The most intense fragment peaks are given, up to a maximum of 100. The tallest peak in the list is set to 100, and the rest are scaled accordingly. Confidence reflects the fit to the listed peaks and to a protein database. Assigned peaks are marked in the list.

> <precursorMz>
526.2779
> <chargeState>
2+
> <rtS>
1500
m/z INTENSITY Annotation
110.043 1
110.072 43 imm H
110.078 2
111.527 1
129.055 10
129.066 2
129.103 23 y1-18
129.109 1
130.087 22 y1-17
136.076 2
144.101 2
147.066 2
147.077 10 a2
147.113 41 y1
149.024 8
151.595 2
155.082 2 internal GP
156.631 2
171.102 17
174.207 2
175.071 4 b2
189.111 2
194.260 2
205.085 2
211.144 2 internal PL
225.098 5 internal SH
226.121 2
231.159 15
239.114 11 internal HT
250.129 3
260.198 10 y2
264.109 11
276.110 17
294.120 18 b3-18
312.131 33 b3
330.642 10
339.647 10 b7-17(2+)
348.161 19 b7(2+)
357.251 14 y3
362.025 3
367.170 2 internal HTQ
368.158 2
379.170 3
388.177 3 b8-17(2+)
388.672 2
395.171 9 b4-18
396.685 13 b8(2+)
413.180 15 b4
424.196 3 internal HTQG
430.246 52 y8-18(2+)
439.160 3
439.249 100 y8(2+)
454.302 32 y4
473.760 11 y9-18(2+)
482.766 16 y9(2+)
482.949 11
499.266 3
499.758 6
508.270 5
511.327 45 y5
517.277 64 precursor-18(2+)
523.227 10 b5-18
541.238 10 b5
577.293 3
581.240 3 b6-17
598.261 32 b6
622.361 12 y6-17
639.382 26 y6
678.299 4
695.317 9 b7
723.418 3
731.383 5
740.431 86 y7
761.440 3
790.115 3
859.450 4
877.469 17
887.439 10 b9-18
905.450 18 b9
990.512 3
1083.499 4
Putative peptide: SSHTQGPPLK 0.99
Modified residues: none
Molecular formula: C45H74N14O15
Calculated mass: 1050.5458 Da
Precursor error: -4.3 ppm
Taxon: Homo sapiens

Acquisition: The sample material stems from Homo sapiens. Fragmentation by HCD.